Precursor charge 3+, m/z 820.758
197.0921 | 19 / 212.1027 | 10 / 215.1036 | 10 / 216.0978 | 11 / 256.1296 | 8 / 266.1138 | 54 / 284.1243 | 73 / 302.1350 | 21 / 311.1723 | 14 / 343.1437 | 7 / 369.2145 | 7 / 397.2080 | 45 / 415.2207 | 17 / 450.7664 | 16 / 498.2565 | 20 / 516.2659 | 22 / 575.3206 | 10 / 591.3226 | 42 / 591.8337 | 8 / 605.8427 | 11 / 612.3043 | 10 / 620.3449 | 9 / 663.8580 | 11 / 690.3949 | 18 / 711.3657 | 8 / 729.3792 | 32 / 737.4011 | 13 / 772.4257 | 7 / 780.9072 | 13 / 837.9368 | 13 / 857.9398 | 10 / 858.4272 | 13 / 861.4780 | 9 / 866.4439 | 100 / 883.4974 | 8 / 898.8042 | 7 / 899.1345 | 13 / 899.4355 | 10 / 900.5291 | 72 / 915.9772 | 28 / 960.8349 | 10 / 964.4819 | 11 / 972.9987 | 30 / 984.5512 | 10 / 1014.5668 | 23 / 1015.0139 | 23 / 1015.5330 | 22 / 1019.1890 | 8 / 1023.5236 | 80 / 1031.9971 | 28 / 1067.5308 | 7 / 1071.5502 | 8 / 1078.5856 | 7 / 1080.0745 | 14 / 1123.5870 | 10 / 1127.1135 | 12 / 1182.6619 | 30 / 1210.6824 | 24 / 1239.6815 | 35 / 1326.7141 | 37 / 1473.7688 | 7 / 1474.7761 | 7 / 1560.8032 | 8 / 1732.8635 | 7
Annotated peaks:
591.32  y5+
690.39  y6+
900.53  y8+
450.77  y8++
1014.57  y9+
1182.66  y11+
591.83  y11++
1239.68  y12+
620.34  y12++
1326.71  y13+
663.86  y13++
1473.77  y14+
737.40  y14++
1560.80  y15+
780.91  y15++
837.94  y16++
866.44  y17++
915.98  y18++
973.00  y19++
1023.52  y20++
1080.07  y21++
1123.59  y22++
215.10  b2+
302.14  b3+
415.22  b4+
516.27  b5+
729.38  b7+
883.50  y8-NH3+
857.94  y17-NH3++
964.48  y19-NH3++
1015.01  y20-NH3++
1071.55  y21-NH3++
197.09  b2-H2O+
284.12  b3-H2O+
397.21  b4-H2O+
498.26  b5-H2O+
612.30  b6-H2O+
711.37  b7-H2O+
212.10  int(NP)
216.10  int(TN)
1474.78  y14+ isotope
Peptide candidates:
#1 (ac)-ATSLTNVGNSFSGPANPLVSRSNK [0.99]
Modified residues: acetylation on the N-terminus; Theoretical neutral mass: 2459.2405 Da; Matched intensity: 76%; Backbone bonds with an ion: 16 of 23; Protein match: Zinc finger MYM-type protein 2 (ZMYM2, Q9UBW7); Protein positions: 25-48; Neutral mass: 2459.252 Da

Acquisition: Source organism: Homo sapiens. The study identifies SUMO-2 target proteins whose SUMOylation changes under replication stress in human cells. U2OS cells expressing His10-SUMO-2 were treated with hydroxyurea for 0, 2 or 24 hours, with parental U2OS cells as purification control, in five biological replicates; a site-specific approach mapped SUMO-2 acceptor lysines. The peptide ions were fragmented by HCD.